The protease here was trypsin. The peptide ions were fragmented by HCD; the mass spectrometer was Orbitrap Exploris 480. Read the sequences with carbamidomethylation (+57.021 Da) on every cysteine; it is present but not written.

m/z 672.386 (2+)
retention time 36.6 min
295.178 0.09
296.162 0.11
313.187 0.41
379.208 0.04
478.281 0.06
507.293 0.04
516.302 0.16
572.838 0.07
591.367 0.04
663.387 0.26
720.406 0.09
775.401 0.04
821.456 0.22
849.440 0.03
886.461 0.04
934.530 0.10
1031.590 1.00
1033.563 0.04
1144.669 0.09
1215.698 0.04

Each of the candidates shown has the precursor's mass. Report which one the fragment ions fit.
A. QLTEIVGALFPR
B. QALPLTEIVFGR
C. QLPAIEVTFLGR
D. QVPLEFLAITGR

Which one? B, QALPLTEIVFGR. Matched b and y ions: 1 for A, 12 for B, 3 for C and 1 for D.

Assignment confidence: high
Annotated peaks: {"b3-H2O": 295.178, "b3-NH3": 296.162, "b3": 313.187, "y3": 379.208, "y4": 478.281, "y9-H2O 2+": 507.293, "y9 2+": 516.302, "y10 2+": 572.838, "y5": 591.367, "precursor-H2O 2+": 663.387, "y6": 720.406, "y7": 821.456, "y8": 934.530, "y9": 1031.590, "y10": 1144.669, "y11": 1215.698}